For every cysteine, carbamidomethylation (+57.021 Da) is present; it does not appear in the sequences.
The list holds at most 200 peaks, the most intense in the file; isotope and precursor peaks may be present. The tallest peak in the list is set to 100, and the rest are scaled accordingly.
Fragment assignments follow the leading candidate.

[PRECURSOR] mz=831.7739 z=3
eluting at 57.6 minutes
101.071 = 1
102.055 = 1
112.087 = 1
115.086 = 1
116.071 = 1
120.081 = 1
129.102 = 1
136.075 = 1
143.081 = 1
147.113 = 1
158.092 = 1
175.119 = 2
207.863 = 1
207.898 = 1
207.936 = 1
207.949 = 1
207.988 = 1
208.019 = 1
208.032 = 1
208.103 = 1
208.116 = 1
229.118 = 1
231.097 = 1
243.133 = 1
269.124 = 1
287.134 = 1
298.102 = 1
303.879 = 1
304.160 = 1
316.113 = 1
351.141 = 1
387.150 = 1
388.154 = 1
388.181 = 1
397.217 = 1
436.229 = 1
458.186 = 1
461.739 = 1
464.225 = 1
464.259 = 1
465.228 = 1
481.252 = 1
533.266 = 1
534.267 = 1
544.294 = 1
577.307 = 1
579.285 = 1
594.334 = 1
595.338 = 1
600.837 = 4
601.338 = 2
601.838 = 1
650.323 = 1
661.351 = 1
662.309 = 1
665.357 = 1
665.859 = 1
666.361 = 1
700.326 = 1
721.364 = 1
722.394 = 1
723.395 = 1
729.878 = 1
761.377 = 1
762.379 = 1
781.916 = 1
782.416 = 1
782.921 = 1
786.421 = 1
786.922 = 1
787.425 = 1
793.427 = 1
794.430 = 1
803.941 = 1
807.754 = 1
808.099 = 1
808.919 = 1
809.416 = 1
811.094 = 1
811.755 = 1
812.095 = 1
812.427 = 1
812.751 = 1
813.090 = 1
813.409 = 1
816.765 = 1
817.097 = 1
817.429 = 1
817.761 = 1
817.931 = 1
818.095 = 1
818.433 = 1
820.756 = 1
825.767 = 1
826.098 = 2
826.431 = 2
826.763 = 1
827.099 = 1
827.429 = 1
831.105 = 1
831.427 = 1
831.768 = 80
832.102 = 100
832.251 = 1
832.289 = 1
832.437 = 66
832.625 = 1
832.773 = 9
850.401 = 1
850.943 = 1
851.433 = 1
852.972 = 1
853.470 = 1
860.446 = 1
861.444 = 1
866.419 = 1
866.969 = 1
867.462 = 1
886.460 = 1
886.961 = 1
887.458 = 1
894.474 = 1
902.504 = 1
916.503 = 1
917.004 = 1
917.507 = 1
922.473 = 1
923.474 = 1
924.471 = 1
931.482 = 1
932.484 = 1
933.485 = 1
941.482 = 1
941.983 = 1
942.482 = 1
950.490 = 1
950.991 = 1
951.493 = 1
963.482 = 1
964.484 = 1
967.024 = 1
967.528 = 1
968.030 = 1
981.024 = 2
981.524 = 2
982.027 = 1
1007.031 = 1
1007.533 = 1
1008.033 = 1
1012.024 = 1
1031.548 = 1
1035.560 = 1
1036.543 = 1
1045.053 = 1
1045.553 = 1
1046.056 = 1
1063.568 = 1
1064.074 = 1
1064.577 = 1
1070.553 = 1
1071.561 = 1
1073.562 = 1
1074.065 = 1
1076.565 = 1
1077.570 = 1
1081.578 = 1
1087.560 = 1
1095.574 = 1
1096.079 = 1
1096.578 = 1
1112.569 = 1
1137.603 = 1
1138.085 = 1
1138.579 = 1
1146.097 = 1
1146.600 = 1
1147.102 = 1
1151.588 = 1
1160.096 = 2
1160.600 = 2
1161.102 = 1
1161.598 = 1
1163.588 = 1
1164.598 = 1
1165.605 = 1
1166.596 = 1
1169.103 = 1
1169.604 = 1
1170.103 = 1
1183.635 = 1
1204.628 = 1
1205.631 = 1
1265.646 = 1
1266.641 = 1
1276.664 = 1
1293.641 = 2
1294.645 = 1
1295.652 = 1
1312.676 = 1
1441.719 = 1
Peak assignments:
175.119  y1
304.160  y2
533.266  y4
662.309  y5
761.377  y6
860.446  y7
931.482  y8
544.294  y9++
600.837  y10++
665.357  y11++
729.878  y12++
786.421  y13++
850.943  y14++
886.460  y15++
950.490  y16++
1007.031  y17++
1063.568  y18++
1169.103  y20++
481.252  b4
594.334  b5
722.394  b6
793.427  b7
397.217  b7++
922.473  b8
461.739  b8++
1035.560  b9
1164.598  b10
1293.641  b11
781.916  b13++
866.969  b15++
916.503  b16++
981.024  b17++
1045.053  b18++
1095.574  b19++
1160.096  b20++
158.092  y1-NH3
287.134  y2-NH3
388.181  y3-NH3
1070.553  y9-NH3
1183.635  y10-NH3
1312.676  y11-NH3
1441.719  y12-NH3
721.364  y12-NH3++
941.482  y16-H2O++
941.983  y16-NH3++
351.141  b3-NH3
464.225  b4-NH3
577.307  b5-NH3
808.919  b14-NH3++
1036.543  b18-NH3++
1151.588  b20-NH3++
894.474  a8
1265.646  a11
825.767  precursor-H2O+++
826.098  precursor-NH3+++
831.768  precursor+++
229.118  int. VE
231.097  int. TE
243.133  int. EL
101.071  imm(Q)
102.055  imm(E)
112.087  imm(R-NH3)
465.228  b4-NH3 iso1
534.267  y4 iso1
595.338  b5 iso1
601.338  y10++ iso1
601.838  y10++ iso2
665.859  y11++ iso1
666.361  y11++ iso2
723.395  b6 iso1
762.379  y6 iso1
782.416  b13++ iso1
782.921  b13++ iso2
786.922  y13++ iso1
787.425  y13++ iso2
794.430  b7 iso1
809.416  b14-NH3++ iso1
826.431  precursor-NH3+++ iso1
826.763  precursor-NH3+++ iso2
827.099  precursor-NH3+++ iso3
832.102  precursor+++ iso1
832.437  precursor+++ iso2
832.773  precursor+++ iso3
861.444  y7 iso1
886.961  y15++ iso1
887.458  y15++ iso2
917.004  b16++ iso1
917.507  b16++ iso2
923.474  b8 iso1
924.471  b8 iso2
932.484  y8 iso1
933.485  y8 iso2
942.482  y16-NH3++ iso1
950.991  y16++ iso1
951.493  y16++ iso2
981.524  b17++ iso1
982.027  b17++ iso2
1007.533  y17++ iso1
1008.033  y17++ iso2
1045.553  b18++ iso1
1046.056  b18++ iso2
1064.074  y18++ iso1
1064.577  y18++ iso2
1071.561  y9-NH3 iso1
1096.079  b19++ iso1
1096.578  b19++ iso2
1160.600  b20++ iso1
1161.102  b20++ iso2
1161.598  b20++ iso3
1165.605  b10 iso1
1169.604  y20++ iso1
1170.103  y20++ iso2
1266.641  a11 iso1
1294.645  b11 iso1
1295.652  b11 iso2
Likeliest peptide: RNN(-nh3)LLQAELEELRAVVEQTER [35%]; RN(-nh3)NLLQAELEELRAVVEQTER [35%]
These differ only in where the modification sits.

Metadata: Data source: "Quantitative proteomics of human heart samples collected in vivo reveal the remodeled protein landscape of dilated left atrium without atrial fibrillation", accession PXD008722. The sample was prepared from Homo sapiens. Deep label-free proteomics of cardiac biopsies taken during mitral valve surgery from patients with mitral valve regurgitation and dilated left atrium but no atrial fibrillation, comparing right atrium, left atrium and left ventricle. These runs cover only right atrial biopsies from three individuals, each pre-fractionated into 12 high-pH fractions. Sample details: material: right atrium biopsy; clinical group: mitral valve regurgitation; fraction: 11. The proteins underwent trypsin digestion. The mass spectrometer used was Q Exactive, with HCD as the fragmentation method.